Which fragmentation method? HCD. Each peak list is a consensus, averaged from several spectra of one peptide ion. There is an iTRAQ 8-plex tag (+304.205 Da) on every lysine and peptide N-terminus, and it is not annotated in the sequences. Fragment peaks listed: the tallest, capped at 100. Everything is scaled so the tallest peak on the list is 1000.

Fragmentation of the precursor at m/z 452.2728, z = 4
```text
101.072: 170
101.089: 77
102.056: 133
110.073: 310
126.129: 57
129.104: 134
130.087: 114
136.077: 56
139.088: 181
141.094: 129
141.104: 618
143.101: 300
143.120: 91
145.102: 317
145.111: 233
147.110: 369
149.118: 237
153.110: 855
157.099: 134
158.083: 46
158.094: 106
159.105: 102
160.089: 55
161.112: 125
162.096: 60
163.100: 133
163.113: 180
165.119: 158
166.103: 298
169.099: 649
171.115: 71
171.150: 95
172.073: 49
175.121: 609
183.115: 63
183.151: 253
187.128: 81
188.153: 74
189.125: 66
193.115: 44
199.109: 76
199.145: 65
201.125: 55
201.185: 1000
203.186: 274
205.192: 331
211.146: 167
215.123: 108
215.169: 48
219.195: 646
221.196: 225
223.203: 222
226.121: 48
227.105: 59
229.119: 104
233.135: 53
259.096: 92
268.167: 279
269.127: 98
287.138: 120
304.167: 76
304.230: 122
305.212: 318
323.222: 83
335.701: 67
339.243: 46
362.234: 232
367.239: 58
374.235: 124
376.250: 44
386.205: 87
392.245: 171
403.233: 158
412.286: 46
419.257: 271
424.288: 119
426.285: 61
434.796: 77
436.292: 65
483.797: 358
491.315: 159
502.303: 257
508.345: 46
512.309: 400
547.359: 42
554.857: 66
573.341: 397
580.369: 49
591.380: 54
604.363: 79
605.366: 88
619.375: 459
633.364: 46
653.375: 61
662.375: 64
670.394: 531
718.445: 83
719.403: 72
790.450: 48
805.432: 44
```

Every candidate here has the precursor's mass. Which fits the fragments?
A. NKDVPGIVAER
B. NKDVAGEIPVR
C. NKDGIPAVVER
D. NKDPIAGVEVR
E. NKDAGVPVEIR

The answer is C. Count of matched b and y ions: 5 for A, 7 for B, 12 for C, 6 for D and 4 for E.

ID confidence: very strong
Peak labels:
  102.056 imm(E)
  158.094 y1-NH3
  175.121 y1
  193.115 y3-H2O++
  268.167 internal GIP
  287.138 y2-NH3
  304.167 y2
  305.212 cleaved tag
  335.701 y6++
  367.239 internal PAVV
  386.205 y3-NH3
  392.245 y7++
  403.233 y3
  419.257 b1
  426.285 b2++
  483.797 b3++
  502.303 y4
  512.309 b4++
  573.341 y5
  605.366 internal KDG
  653.375 y6-NH3
  670.394 y6
  718.445 internal KDGI